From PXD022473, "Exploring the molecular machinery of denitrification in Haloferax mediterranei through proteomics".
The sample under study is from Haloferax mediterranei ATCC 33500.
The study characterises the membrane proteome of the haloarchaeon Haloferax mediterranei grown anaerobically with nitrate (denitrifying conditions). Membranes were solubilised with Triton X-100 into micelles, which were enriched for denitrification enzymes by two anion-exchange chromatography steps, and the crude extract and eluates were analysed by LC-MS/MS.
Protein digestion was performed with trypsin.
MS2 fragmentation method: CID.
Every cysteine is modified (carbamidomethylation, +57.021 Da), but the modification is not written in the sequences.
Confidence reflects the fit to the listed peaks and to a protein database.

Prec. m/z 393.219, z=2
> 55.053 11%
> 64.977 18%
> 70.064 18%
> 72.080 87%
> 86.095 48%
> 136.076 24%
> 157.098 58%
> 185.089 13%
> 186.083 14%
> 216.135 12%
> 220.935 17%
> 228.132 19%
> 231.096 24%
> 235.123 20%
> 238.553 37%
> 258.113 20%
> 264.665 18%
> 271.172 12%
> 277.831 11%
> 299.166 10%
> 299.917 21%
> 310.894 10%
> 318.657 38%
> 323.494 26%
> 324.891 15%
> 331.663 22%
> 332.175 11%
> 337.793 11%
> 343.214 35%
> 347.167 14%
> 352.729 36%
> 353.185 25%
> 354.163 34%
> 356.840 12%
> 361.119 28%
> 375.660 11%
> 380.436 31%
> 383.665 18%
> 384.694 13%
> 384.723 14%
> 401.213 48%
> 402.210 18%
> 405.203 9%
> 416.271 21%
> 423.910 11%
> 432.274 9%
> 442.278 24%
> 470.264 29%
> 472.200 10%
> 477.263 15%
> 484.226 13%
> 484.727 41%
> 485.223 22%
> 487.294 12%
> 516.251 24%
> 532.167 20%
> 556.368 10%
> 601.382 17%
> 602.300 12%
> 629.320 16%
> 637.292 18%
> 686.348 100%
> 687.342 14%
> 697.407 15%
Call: VGLDPER (strong)
Modifications: none
Formula: C33H56N10O12
Theoretical neutral mass: 784.4079 Da
Protein match: DUF63 family protein (HFX_2851, I3R8G1)
Residues: 8-14
Precursor neutral mass: 784.423 Da
Ions assigned: 686.348 is y6 | 72.080 is V immonium | 157.098 is b2 | 86.095 is L/I immonium | 401.213 is y3 | 516.251 is y4 | 70.064 is P immonium | 629.320 is y5 | 384.694 is p-NH3++